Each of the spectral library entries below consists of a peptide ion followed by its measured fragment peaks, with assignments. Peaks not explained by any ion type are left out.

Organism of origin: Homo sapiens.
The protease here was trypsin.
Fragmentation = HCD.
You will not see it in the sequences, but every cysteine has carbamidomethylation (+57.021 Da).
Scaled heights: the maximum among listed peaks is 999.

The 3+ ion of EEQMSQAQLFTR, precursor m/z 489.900
120.081 (999) immonium F
158.092 (50) y1-NH3
175.119 (562) y1
231.097 (122) a2
241.082 (302) b2-H2O
259.093 (44) b2
259.141 (107) y2-NH3
276.167 (285) y2
369.141 (684) b3-H2O
387.153 (169) b3
406.210 (105) y3-NH3
423.235 (722) y3
500.181 (59) b4-H2O
518.190 (92) b4
536.320 (849) y4
587.215 (53) b5-H2O
646.373 (47) y5-H2O
647.354 (237) y5-NH3
664.380 (356) y5
735.415 (380) y6
Assignment confidence: 99%

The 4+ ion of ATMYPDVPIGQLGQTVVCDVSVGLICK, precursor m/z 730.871
284.197 (73) int(GLI)
286.121 (597) b3-H2O
299.172 (81) int(IGQ)
304.133 (153) b3
307.143 (773) y2
312.155 (639) int(PDV)
375.132 (283) int(VCD)
396.222 (271) int(PIGQ)
420.228 (317) y3
425.239 (90) int(DVPI)
439.201 (191) a4
467.195 (75) b4
509.307 (171) int(PIGQL)
533.313 (172) y4
590.333 (906) y5
689.403 (355) y6
760.336 (178) b7-H2O
776.432 (999) y7
778.347 (288) b7
990.522 (317) y9
1150.555 (479) y10
1173.560 (182) b11
1249.628 (365) y11
Assignment confidence: 99%

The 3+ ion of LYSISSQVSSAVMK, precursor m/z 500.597
101.072 (262) immonium Q
104.054 (419) immonium M
129.103 (631) y1-H2O
130.087 (222) y1-NH3
136.076 (999) immonium Y
147.113 (441) y1
228.098 (267) int(SSA-H2O)
240.135 (51) int(SAV-H2O)
246.109 (208) int(SSA)
249.160 (511) a2
258.145 (110) int(SAV)
260.143 (84) y2-H2O
270.146 (108) int(SIS-H2O)
277.156 (217) b2
278.154 (579) y2
288.157 (85) int(SIS)
303.130 (50) int(SSQ)
345.177 (272) int(VSSA)
346.177 (388) b3-H2O
364.188 (169) b3
377.223 (177) y3
448.265 (98) y4
459.262 (50) b4-H2O
535.293 (168) y5
622.324 (533) y6
721.397 (197) y7
832.423 (83) y8-NH3
Assignment confidence: 99%

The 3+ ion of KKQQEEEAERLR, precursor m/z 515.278
101.108 (63) a1
102.055 (36) immonium E
129.102 (672) b2²⁺
175.119 (162) y1
222.655 (29) y3²⁺
240.171 (59) b2-NH3
257.197 (112) b2
288.202 (21) y2
322.695 (123) y5²⁺
367.245 (22) b3-H2O
387.217 (130) y6²⁺
451.737 (99) y7²⁺
472.580 (296) y11³⁺
509.274 (87) p-H2O³⁺
509.602 (999) p-NH3³⁺
571.283 (55) y9-H2O²⁺
571.775 (83) y9-NH3²⁺
580.288 (245) y9²⁺
635.313 (191) y10-H2O²⁺
635.806 (365) y10-NH3²⁺
644.316 (917) y10²⁺
699.358 (26) y11-H2O²⁺
699.851 (76) y11-NH3²⁺
708.365 (895) y11²⁺
Assignment confidence: 99%